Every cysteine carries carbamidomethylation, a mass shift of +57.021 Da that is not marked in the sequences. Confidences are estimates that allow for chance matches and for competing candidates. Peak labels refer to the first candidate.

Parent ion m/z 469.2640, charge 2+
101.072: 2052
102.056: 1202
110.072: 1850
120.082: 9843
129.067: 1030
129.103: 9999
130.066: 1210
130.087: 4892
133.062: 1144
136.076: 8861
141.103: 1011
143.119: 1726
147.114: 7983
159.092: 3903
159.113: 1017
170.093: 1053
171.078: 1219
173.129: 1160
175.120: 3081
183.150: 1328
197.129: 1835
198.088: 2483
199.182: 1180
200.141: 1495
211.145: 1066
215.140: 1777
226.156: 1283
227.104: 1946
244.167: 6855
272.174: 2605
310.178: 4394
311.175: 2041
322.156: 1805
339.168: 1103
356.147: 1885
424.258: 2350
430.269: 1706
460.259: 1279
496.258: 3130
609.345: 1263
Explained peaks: y1 (147.11) | y2 (310.18) | y3 (496.26) | y4 (609.35) | y1-H2O (129.10) | y1-NH3 (130.09) | b2-H2O (198.09) | b3-H2O (311.18) | b4-H2O (424.26) | a1 (101.07) | prec-H2O++ (460.26) | imm(Y) (136.08) | imm(W) (159.09)
What it could be:
1. QSLIWYK	confident
Mass error: +7.0 ppm | Cleavages seen: 4 of 6 | Residues whose order the peaks leave open: Q1-L3

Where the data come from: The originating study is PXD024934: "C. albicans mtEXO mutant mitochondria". The sample was obtained from Candida albicans. Enzyme: trypsin. Peptides were fragmented with HCD and the spectra were recorded on LTQ Orbitrap Elite.